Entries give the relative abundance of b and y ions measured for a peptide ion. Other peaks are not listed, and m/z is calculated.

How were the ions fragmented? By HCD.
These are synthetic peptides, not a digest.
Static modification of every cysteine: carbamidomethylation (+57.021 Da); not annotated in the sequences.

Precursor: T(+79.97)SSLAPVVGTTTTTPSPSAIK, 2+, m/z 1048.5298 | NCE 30
147.113	5	y1
260.197	5	y2
269.053	5	b2
331.234	4	y3
356.085	16	b3
469.169	9	b4
515.319	23	y5
540.207	11	b5
602.351	3	y6
680.870	6	y14^2
699.404	80	y7
778.930	88	y16^2
800.451	27	y8
814.449	17	y17^2
835.396	2	b8
870.991	3	y18^2
901.499	21	y9
1002.547	25	y10
1103.594	27	y11
1204.642	23	y12
1261.663	100	y13
1360.732	43	y14
1459.800	8	y15
1556.853	94	y16
1627.890	8	y17

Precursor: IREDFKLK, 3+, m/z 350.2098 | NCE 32
147.113	29	y1
257.635	1	b4^2
260.197	32	y2
268.184	17	y4^2
270.192	12	b2
388.292	23	y3
395.216	2	b6^2
399.235	10	b3
451.758	2	b7^2
468.269	5	y7^2
514.262	100	b4
535.360	3	y4
661.330	8	b5
789.425	6	b6

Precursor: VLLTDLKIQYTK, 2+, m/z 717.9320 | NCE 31
147.113	51	y1
213.160	100	b2
248.160	22	y2
326.244	18	b3
411.224	20	y3
427.292	8	b4
504.790	6	y8^2
539.282	18	y4
555.314	32	y9^2
611.856	75	y10^2
644.879	12	b11^2
652.366	22	y5
668.398	38	y11^2
780.461	19	y6
893.545	16	y7
1008.572	23	y8
1109.620	49	y9
1222.704	44	y10

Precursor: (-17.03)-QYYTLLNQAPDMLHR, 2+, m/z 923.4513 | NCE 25
175.119	16	y1
312.178	19	y2
425.262	9	y3
438.166	8	b3
539.214	46	b4
541.264	5	y9^2
556.302	14	y4
597.806	11	y10^2
652.298	51	b5
654.348	14	y11^2
671.329	3	y5
704.872	17	y12^2
765.382	30	b6
768.382	100	y6
786.404	8	y13^2
839.419	60	y7
879.425	5	b7
967.478	33	y8
1007.483	21	b8
1078.520	27	b9
1081.521	76	y9
1194.605	39	y10
1307.689	7	y11
1408.737	1	y12
1671.784	5	b14

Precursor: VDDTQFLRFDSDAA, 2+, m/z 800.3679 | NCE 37
161.092	55	y2
215.103	94	b2
330.130	81	b3
431.177	42	b4
559.236	8	b5
706.304	8	b6
781.348	56	y7
894.432	72	y8
975.489	27	b8
1041.500	100	y9
1169.559	40	y10
1237.585	30	b10
1270.606	24	y11
1385.633	12	y12
1439.644	26	b12
1500.660	13	y13

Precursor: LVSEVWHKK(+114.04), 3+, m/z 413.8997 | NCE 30
213.160	18	b2
261.156	1	y1
263.658	3	y3^2
356.698	13	y4^2
389.251	44	y2
406.232	28	y5^2
470.754	11	y6^2
514.270	100	y7^2
526.310	66	y3
528.303	1	b5
563.804	23	y8^2
712.389	66	y4
714.382	3	b6
811.457	31	y5
940.500	6	y6
1027.532	7	y7

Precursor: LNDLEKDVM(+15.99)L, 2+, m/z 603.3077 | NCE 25
132.102	14	y1
228.134	66	b2
279.137	57	y2
343.161	63	b3
378.206	6	y3
414.709	1	b7^2
456.245	14	b4
464.243	11	b8^2
493.233	3	y4
537.760	70	b9^2
546.766	10	y9^2
585.288	16	b5
621.328	28	y5
713.383	3	b6
750.370	70	y6
828.410	15	b7
863.454	35	y7
927.478	66	b8
978.481	100	y8
1074.514	20	b9
1092.524	33	y9

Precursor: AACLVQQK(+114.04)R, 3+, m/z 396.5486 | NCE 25
143.081	40	b2
175.119	15	y1
303.112	54	b3
337.191	10	y4^2
386.725	14	y5^2
416.196	36	b4
417.257	46	y2
443.267	17	y6^2
515.265	28	b5
523.282	41	y7^2
545.315	100	y3
558.801	13	y8^2
673.374	90	y4
772.442	55	y5
885.526	9	y6

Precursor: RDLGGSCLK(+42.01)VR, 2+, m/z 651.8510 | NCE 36
175.119	100	y1
272.135	34	b2
274.187	8	y2
293.651	2	b6^2
385.219	2	b3
431.234	11	y7^2
442.241	3	b4
444.293	8	y3
499.262	3	b5
515.261	6	b9^2
557.377	9	y4
586.294	9	b6
717.408	8	y5
746.325	29	b7
804.440	7	y6
859.409	55	b8
861.461	15	y7
918.483	49	y8
1029.515	37	b9
1031.567	78	y9
1128.583	18	b10
1146.594	49	y10

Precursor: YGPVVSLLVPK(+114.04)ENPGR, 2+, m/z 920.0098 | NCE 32
175.119	2	y1
221.092	2	b2
318.145	9	b3
329.193	8	y3
417.213	14	b4
443.236	7	y4
516.282	11	b5
572.279	2	y5
603.314	2	b6
716.398	3	b7
814.417	2	y6
829.482	4	b8
911.469	100	y7
928.550	1	b9
1010.538	44	y8
1123.622	39	y9
1236.706	15	y10
1323.738	56	y11
1422.806	18	y12
1521.875	2	y13

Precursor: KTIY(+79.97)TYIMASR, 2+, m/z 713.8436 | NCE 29
175.119	15	y1
230.150	13	b2
262.151	12	y2
333.188	26	y3
343.234	11	b3
464.229	60	y4
577.313	26	y5
586.264	8	b4
599.272	27	y9^2
649.796	25	y10^2
687.311	11	b5
740.376	40	y6
841.424	53	y7
850.375	11	b6
963.459	18	b7
1084.453	98	y8
1094.499	8	b8
1165.536	7	b9
1197.537	94	y9
1298.585	100	y10

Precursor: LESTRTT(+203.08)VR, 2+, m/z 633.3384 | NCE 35
175.119	59	y1
243.134	20	b2
330.166	3	b3
468.759	8	y6^2
512.275	100	y7^2
576.796	4	y8^2
578.314	4	y3
587.315	9	b5
679.362	15	y4
1091.558	10	b8

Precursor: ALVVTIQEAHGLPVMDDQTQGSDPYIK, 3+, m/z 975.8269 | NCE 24
147.113	13	y1
185.128	29	b2
260.197	7	y2
284.197	43	b3
383.265	10	b4
484.313	8	b5
504.753	3	y9^2
520.313	60	y4
560.311	3	b11^2
568.783	3	y10^2
597.397	3	b6
616.854	7	b12^2
635.340	10	y5
665.380	7	b13^2
714.914	4	b14^2
722.372	5	y6
725.456	3	b7
749.330	8	y13^2
779.393	36	y7
847.391	70	y15^2
907.452	19	y8
959.491	1	b18^2
1000.973	6	y18^2
1008.500	24	y9
1010.014	8	b19^2
1062.594	4	b10
1101.013	5	y20^2
1102.554	4	b21^2
1119.616	7	b11
1136.558	8	y10
1165.042	10	y21^2
1203.584	2	b23^2
1221.584	14	y22^2
1232.700	100	b12
1251.585	11	y11
1272.108	31	y23^2
1321.642	18	y24^2
1366.612	21	y12
1371.176	11	y25^2
1428.821	19	b14
1497.653	17	y13
1559.861	7	b15
1596.721	2	y14
1674.888	3	b16
1693.774	10	y15
1789.915	2	b17
1863.879	2	y17
1917.974	3	b18

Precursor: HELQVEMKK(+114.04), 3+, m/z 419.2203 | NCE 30
254.629	14	b4^2
261.156	2	y1
267.109	55	b2
304.164	1	b5^2
374.705	1	y5^2
380.193	49	b3
389.251	31	y2
508.251	100	b4
520.291	51	y3
607.320	29	b5
649.334	40	y4
736.362	9	b6
748.402	9	y5
867.403	3	b7